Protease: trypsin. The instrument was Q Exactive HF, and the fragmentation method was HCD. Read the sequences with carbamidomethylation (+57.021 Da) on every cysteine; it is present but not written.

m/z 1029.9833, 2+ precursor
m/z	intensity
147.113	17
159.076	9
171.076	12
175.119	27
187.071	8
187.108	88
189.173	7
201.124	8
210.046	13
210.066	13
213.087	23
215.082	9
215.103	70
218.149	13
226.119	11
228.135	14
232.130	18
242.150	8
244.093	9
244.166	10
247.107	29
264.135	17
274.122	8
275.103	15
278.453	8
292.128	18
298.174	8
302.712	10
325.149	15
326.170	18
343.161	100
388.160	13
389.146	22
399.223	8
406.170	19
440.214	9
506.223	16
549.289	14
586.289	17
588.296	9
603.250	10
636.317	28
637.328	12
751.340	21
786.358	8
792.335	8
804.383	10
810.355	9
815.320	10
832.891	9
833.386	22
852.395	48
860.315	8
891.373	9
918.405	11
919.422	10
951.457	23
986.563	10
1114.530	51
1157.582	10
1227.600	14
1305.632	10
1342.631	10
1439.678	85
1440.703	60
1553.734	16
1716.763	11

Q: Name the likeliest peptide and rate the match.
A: DVQYNPDIYVTDSTTEAK
Confidence: 0.99

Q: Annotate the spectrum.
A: 147.113 [y1], 187.108 [a2], 201.124 [y2-NH3], 213.087 [internal-PD], 215.103 [b2], 218.149 [y2], 228.135 [internal-VQ], 264.135 [internal-QY-CO], 292.128 [internal-QY], 325.149 [b3-H2O], 326.170 [internal-PDI], 343.161 [b3], 406.170 [internal-QYN], 440.214 [internal-NPDI], 506.223 [b4], 549.289 [y5], 603.250 [b5-NH3], 636.317 [y6], 751.340 [y7], 815.320 [b7-NH3], 852.395 [y8], 951.457 [y9], 1114.530 [y10], 1227.600 [y11], 1342.631 [y12], 1439.678 [y13], 1553.734 [y14], 1716.763 [y15]

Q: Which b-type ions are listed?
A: b2, b3 and b4.

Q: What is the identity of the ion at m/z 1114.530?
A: The peak at m/z 1114.530 is the ion y10, which here means the last 10 residues (YVTDSTTEAK), charge 1+.